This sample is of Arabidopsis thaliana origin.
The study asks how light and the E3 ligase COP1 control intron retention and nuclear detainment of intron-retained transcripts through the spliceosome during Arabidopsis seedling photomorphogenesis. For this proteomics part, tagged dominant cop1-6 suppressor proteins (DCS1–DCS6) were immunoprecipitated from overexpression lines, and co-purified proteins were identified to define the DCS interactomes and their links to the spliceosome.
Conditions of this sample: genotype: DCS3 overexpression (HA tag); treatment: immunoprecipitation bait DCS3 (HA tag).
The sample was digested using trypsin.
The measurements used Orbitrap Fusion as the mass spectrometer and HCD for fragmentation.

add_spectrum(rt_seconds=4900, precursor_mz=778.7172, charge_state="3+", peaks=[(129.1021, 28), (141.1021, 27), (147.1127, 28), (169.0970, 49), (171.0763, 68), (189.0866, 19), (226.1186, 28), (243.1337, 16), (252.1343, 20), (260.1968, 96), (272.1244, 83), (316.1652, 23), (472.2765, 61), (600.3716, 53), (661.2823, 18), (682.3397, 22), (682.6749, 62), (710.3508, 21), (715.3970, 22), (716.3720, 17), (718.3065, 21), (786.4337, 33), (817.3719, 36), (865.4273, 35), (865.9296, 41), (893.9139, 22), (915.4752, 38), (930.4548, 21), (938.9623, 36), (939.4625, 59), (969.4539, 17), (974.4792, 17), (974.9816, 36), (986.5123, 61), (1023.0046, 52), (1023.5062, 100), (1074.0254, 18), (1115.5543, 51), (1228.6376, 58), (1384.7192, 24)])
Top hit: STTPAFSEEGVLEAEADKPDIK - 0.99
Calculated mass: 2333.1275 Da
Error: +1.0 ppm
Share of listed intensity explained: 83%
Bonds covered: 16 of 21
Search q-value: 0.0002
Neutral mass: 2333.130 Da
Stretches of unproven order: S1-T2, S7-E9, G10-V11, P19-D20
Annotation: {"y1+": 147.11, "y2+": 260.20, "y4+": 472.28, "y5+": 600.37, "y6+": 715.40, "y7+": 786.43, "y8+": 915.48, "y9+": 986.51, "y10+": 1115.55, "y11+": 1228.64, "y13+": 1384.72, "y16++": 865.43, "y17++": 938.96, "y18++": 974.48, "y19++": 1023.00, "y19+++": 682.34, "b2+": 189.09, "y1-H2O+": 129.10, "y17-NH3++": 930.45, "b2-H2O+": 171.08, "b3-H2O+": 272.12, "int(PA-CO)": 141.10, "int(PA)": 169.10, "int(LE)": 243.13, "int(PAF)": 316.17, "int(PAFSEE)": 661.28, "y16++ 13C": 865.93, "y17++ 13C": 939.46, "y18++ 13C": 974.98, "y19++ 13C": 1023.51}